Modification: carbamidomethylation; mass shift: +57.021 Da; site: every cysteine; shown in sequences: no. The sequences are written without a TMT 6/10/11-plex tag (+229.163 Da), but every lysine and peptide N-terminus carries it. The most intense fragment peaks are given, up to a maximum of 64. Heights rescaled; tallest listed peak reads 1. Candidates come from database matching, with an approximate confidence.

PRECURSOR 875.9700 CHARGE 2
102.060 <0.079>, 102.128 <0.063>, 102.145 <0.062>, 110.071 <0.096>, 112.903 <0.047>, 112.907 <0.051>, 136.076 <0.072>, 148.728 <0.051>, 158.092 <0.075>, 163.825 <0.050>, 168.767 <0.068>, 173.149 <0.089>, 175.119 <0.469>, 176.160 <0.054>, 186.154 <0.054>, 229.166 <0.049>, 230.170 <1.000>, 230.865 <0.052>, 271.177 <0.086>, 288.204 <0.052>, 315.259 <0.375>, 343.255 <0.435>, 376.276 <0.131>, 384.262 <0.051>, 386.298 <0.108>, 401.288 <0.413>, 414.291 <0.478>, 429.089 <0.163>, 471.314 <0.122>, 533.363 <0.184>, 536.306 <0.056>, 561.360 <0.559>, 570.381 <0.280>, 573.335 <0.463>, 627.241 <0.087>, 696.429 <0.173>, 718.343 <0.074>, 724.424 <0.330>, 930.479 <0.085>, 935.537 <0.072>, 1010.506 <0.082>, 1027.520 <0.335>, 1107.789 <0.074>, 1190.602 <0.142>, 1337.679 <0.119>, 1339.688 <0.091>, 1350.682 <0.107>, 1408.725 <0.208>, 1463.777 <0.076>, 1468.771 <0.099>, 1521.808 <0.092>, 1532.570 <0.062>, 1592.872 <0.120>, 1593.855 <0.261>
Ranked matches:
1. LAFYPNQDGDILR (prob. 0.99)
Calculated mass: 1749.9253 Da
Error: +0.1 ppm
Explained intensity: 63%
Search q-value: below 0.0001
Protein match: GTPase activating protein and VPS9 domains 1 (Gapvd1, A0A8I5Y674)
Protein's organism: Rattus norvegicus
Neutral mass: 1749.925 Da
Stretches of unproven order: P5-D8, G9-D10
Fragment annotation: {"y1": 175.119, "y2": 288.204, "y3": 401.288, "y5": 573.335, "y9": 1027.520, "b1": 343.255, "b2": 414.291, "b3": 561.360, "b4": 724.424, "y1-NH3": 158.092, "y2-NH3": 271.177, "y3-NH3": 384.262, "a1": 315.259, "a2": 386.298, "a3": 533.363, "a4": 696.429, "internal PNQDGD": 627.241, "imm(Y)": 136.076, "cleaved tag": 230.170}

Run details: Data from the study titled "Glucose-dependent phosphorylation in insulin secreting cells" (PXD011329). Sample source (organism): Rattus norvegicus. Experimental condition: strain: INS-1E; material: cell lysate; medium: Krebs-Ringer bicarbonate HEPES buffer; multiplexed conditions: high glucose 16.7 mM and low glucose 2.5 mM at 5, 30 and 60 min. Proteins were cut into peptides with trypsin. The spectra were recorded on LTQ Orbitrap Elite.